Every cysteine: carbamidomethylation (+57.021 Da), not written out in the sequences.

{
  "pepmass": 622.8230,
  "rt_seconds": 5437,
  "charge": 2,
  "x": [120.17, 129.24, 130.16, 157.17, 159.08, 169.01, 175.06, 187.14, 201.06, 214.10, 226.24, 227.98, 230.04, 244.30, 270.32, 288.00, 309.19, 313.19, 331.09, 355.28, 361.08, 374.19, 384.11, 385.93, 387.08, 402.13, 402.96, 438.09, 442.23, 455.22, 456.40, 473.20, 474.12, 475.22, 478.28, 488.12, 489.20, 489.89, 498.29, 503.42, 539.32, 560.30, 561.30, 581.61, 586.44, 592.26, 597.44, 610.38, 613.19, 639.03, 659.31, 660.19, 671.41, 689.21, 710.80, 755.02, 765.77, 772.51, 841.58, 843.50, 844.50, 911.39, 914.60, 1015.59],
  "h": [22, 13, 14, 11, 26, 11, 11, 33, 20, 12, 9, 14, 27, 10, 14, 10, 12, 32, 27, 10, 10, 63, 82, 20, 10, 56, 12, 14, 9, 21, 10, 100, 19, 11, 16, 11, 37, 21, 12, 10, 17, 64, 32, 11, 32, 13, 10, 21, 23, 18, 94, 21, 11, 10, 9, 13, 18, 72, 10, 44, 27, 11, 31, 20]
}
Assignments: {"159.08": "imm W", "175.06": "y1", "230.04": "b1", "313.19": "b2-H2O", "331.09": "b2", "374.19": "y3 or a3", "384.11": "b3-H2O", "402.13": "b3", "402.96": "b3 isotope", "455.22": "b4-H2O", "473.20": "b4", "474.12": "b4 isotope", "489.20": "y4", "560.30": "y5", "659.31": "y6", "660.19": "y6 isotope", "772.51": "y7", "843.50": "y8", "844.50": "y8 isotope", "914.60": "y9", "1015.59": "y10"}
ID: [Carbamyl]-WTAALVADAQR (90%)
Calculated mass: 1243.6309 Da; Backbone bonds with an ion: 8 of 10; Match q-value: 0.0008; Order not shown by the fragments: D8-Q10

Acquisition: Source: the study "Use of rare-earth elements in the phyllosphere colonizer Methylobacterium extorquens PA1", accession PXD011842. The sample was taken from Methylorubrum extorquens PA1. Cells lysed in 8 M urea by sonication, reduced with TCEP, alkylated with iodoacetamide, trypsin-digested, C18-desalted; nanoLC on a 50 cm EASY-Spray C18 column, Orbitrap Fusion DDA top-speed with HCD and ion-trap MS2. Sample details: strain: PA1; material: bacterial cells. Digestion of the proteins employed trypsin. Acquired on Orbitrap Fusion with HCD. Fragment m/z values are accurate only to about 0.5.